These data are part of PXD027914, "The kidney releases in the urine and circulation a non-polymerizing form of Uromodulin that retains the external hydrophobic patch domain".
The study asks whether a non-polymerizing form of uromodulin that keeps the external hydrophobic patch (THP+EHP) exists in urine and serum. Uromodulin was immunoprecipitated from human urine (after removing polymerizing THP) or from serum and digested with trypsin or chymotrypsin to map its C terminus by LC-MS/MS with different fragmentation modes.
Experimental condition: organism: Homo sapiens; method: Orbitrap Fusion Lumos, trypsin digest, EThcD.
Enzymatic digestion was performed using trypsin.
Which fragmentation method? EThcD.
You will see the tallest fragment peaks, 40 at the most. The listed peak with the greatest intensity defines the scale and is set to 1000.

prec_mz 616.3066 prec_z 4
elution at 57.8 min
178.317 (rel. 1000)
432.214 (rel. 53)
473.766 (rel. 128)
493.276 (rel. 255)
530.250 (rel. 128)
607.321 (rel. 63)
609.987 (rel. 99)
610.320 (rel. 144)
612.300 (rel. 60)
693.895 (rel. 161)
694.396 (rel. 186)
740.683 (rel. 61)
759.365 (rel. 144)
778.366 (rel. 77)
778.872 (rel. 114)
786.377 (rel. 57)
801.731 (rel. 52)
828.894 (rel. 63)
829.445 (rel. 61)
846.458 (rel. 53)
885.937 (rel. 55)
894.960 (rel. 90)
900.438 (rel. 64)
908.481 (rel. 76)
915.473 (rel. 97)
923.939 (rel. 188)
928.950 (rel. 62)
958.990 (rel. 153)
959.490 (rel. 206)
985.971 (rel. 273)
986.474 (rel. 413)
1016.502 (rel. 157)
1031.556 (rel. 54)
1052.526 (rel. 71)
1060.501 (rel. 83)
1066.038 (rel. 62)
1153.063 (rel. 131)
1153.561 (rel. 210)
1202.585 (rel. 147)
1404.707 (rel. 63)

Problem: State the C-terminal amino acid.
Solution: R (arginine).

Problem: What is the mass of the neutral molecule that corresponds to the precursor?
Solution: The expression (m/z − 1.00728) × 4 evaluates to 2461.197 Da.

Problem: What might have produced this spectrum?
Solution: IGGTFNSITRPENRPMQDAAMR
Confidence: 99%
Other possibilities: none

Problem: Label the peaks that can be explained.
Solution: 432.214 z4, 493.276 c5, 530.250 z9^2+, 607.321 c6, 759.365 z20^3+, 778.366 z13^2+, 778.872 z13^2+ isotope, 786.377 y13^2+, 828.894 z14^2+, 829.445 c15^2+, 894.960 c16^2+, 908.481 c9, 928.950 z16^2+, 958.990 c17^2+, 959.490 c17^2+ isotope, 985.971 z17^2+, 986.474 z17^2+ isotope, 1016.502 c18^2+, 1060.501 z9+1, 1153.063 c21^2+, 1153.561 c21^2+ isotope

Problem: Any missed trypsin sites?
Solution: No missed sites.

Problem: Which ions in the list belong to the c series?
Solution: c5, c6, c9, c15, c16, c17, c18 and c21.

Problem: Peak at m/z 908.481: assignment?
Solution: The ion at m/z 908.481 is c9, corresponding to the first 9 residues (IGGTFNSIT), charge 1+.

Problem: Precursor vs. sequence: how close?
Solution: The mass error is +0.7 ppm, as the calculated m/z is 616.3061.